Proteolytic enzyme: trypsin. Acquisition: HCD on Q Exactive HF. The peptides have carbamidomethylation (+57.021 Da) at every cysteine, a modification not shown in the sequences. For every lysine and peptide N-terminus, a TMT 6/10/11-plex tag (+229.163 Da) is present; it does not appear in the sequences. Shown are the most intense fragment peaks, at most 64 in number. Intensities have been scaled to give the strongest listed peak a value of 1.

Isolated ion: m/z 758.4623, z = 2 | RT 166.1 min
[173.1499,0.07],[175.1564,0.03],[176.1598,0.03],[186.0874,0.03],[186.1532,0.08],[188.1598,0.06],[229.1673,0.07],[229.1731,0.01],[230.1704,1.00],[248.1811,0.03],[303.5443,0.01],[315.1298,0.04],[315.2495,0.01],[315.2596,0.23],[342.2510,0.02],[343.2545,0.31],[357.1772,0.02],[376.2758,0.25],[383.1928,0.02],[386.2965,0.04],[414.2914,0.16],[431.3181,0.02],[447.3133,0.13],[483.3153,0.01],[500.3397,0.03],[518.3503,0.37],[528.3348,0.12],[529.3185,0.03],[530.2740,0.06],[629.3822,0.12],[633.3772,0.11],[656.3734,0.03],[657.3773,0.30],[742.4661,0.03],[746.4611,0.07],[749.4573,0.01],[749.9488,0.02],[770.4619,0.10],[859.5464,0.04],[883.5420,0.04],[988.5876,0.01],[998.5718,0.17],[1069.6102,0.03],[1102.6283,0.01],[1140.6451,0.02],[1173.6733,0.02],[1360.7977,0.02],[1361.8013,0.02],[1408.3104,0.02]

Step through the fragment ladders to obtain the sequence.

The neutral mass of the precursor (m/z 758.4623, 2+) is 1514.910 Da.

y series | from C-terminus | start H2O + H+ (19.018):
y1 376.2758: +357.2580 = K(+229.16)
y2 447.3133: +71.0375 = A
y3 518.3503: +71.0370 = A
y4 633.3772: +115.0269 = D
y5 746.4611: +113.0839 = L/I
y6 859.5464: +113.0853 = L/I
y7 988.5876: +129.0412 = E
y8 1102.6283: +114.0407 = N
y9 1173.6733: +71.0450 = A
Whole peptide (MH+) minus the last y ion: 342.24 = L/I with the terminal +229.16

Here is the b series, read from the N-terminus and starting from a proton (1.007):
b1 343.2545: +342.2472 = L/I with the terminal +229.16
b2 414.2914: +71.0369 = A
b3 528.3348: +114.0434 = N
b4 657.3773: +129.0425 = E
b5 770.4619: +113.0846 = L/I
b6 883.5420: +113.0801 = L/I
b7 998.5718: +115.0298 = D
b8 1069.6102: +71.0384 = A
b9 1140.6451: +71.0349 = A
Difference between MH+ less water and the last b ion: 357.26 = K(+229.16)

The peptide assignment is LANEIIDAAK, for which the calculated mass is 1514.907 Da. The mass differences alone cannot distinguish L from I.

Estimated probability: 99%
Peak identities: 230.1704 is tag ion | 518.3503 is y3 | 343.2545 is b1 | 657.3773 is b4 | 376.2758 is y1 | 315.2596 is a1 | 998.5718 is b7 | 414.2914 is b2 | 447.3133 is y2 | 528.3348 is b3 | 629.3822 is a4 | 633.3772 is y4 | 770.4619 is b5 | 746.4611 is y5 | 883.5420 is b6 | 859.5464 is y6 | 315.1298 is int ANE | 386.2965 is a2 | 1069.6102 is b8 | 500.3397 is a3 | 742.4661 is a5 | 186.0874 is int AN | 1140.6451 is b9 | 749.9488 is precursor-NH3^2+ | 357.1772 is int NEI | 1173.6733 is y9 | 1102.6283 is y8 | 749.4573 is precursor-H2O^2+ | 988.5876 is y7